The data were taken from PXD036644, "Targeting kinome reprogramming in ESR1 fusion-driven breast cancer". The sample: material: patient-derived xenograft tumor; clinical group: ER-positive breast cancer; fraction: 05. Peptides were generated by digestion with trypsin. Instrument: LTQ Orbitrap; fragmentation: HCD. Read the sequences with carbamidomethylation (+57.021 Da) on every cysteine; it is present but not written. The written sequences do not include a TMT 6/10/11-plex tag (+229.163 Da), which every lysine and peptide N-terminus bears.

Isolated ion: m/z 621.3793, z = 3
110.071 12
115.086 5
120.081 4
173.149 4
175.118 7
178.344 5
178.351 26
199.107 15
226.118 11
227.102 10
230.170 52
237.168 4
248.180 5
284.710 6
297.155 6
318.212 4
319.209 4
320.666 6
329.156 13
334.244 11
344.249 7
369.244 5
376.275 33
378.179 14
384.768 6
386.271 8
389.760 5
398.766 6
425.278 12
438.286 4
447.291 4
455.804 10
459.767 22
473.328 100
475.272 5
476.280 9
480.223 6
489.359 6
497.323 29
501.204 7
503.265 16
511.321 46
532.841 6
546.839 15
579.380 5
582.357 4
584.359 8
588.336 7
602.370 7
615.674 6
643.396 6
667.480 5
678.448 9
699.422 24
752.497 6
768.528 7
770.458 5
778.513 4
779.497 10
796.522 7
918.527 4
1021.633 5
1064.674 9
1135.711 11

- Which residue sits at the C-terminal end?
  Lysine (K)

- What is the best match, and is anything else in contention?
  1. RPLVTPQAAPEPK (0.99)

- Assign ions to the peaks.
  199.107 is internal TP, 226.118 is internal PQ, 227.102 is internal PE, 230.170 is cleaved tag, 237.168 is y2++, 297.155 is internal PQA, 376.275 is y1, 386.271 is b1, 389.760 is b5-H2O++, 398.766 is b5++, 438.286 is b6-H2O++, 447.291 is b6++, 473.328 is y2, 476.280 is y7-H2O++, 511.321 is b7++, 546.839 is b8++, 579.380 is b3-NH3, 582.357 is b9++, 584.359 is y3-H2O, 602.370 is y3, 678.448 is b4-NH3, 699.422 is y4, 768.528 is a5, 770.458 is y5, 778.513 is b5-H2O, 779.497 is b5-NH3, 796.522 is b5, 1021.633 is b7

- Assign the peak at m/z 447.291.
  Identity of m/z 447.291: b6++ - the first 6 residues (RPLVTP), charge 2+.

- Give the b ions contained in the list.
  b1, b5, b6, b7, b8 and b9.

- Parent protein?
  Zinc fingers and homeoboxes protein 2 (ZHX2, Q9Y6X8, Homo sapiens), residues 407 to 419 (other genes whose proteins hold it: 1).